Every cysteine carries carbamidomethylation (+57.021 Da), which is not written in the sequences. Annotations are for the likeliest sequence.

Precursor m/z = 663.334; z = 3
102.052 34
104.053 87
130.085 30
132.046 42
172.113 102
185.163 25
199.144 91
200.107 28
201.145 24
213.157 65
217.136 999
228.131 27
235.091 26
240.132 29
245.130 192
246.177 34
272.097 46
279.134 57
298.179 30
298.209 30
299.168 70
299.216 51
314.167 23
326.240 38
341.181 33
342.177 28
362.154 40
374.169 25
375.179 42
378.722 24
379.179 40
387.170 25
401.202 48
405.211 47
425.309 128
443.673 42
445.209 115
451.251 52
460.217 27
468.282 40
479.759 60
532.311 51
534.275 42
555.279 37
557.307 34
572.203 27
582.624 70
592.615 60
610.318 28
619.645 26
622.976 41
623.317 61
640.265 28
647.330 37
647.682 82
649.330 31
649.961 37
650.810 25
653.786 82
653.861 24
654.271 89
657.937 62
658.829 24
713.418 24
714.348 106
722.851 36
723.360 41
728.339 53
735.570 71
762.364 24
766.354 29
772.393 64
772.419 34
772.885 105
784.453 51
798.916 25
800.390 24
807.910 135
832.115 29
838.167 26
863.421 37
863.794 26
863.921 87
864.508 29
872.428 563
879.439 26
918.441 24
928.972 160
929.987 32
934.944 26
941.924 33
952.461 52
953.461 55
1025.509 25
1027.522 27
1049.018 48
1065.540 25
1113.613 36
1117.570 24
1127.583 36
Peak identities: 952.461 is y8, 1065.540 is y9 +I, 658.829 is y11^2 +NH, 722.851 is y12^2 +Q, 772.393 is y13^2 +V, 807.910 is y14^2 +A, 872.428 is y15^2 +E, 928.972 is y16^2 +I, 619.645 is y16^3, 245.130 is b2 +MI, 374.169 is b3 +E, 445.209 is b4 +A, 647.330 is b12^2, 714.348 is y12-17^2, 798.916 is y14-18^2, 863.421 is y15-18^2, 863.921 is y15-17^2, 217.136 is a2, 228.131 is VQ internal, 299.168 is AVQ internal, 314.167 is IEA internal, 342.177 is VQN internal, 104.053 is imm. M, 723.360 is y12^2 M+1, 953.461 is y8 M+1
Call: MIEAVQNHIGSLNWGYR (firm)
PTMs: none | Bond coverage: 9 of 16 | Precursor neutral mass: 1986.980 Da

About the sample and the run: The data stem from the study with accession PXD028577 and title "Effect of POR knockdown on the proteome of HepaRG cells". Organism of origin: Homo sapiens. Proteins were subjected to digestion with trypsin. Data were collected on 6550 iFunnel Q-TOF LC/MS.